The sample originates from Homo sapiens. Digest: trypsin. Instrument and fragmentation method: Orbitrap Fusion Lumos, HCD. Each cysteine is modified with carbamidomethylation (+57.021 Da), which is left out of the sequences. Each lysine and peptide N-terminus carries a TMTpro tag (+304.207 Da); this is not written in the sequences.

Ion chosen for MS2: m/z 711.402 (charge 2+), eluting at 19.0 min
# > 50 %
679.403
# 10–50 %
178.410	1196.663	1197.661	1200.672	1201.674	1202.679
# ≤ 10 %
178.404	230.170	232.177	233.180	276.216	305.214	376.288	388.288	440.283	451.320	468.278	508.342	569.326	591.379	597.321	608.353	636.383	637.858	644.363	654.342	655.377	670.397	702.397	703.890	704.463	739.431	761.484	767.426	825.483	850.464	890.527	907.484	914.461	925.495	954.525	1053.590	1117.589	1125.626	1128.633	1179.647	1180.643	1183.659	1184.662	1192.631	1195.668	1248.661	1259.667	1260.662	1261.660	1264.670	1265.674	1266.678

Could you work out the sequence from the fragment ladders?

The precursor ion (m/z 711.402, charge 2+) has a neutral mass of 1420.789 Da.

y fragments, read from the C-terminus, starting with one water and one proton (19.018):
y1 451.320: +432.302 = K(+304.21)
y2 508.342: +57.022 = G
y3 655.377: +147.035 = M(+15.99)
y5 825.483: +170.106 = a gap (could be A + V, or G + L/I, in either order)
y6 954.525: +129.042 = E
Final y -> MH+: 467.27 = Y with the terminal +304.21

b-ion series, N-terminus onward, starting at 1.007 (a proton):
b1 468.278: +467.271 = Y with the terminal +304.21
b2 597.321: +129.043 = E
b3 654.342: +57.021 = G
b4 767.426: +113.084 = L/I
b5 914.461: +147.035 = M(+15.99)
Last b ion to MH+ minus water: 489.33 = a gap (could be G + K(+304.21), in either order)

The sequence assigned to this spectrum is YEGLM[Oxidation]GK, and its computed mass is 1420.788 Da. Telling L from I takes more than these masses.

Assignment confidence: 99%
Annotation:
precursor-CH4SO^2+ 679.403
b(1) 468.278
b(4) 767.426
y(3)-CH4SO 591.379
y(2) 508.342
b(2) 597.321
y(6)-CH4SO 890.527
a(4) 739.431
a(1) 440.283
y(5)-CH4SO 761.484
intact tag 305.214
b(5)-CH4SO 850.464
b(3) 654.342
y(5) 825.483
y(1) 451.320
b(5) 914.461
y(3) 655.377
y(6) 954.525
a(2) 569.326
precursor-H2O^2+ 702.397
y(4)-CH4SO 704.463
b(6)-CH4SO 907.484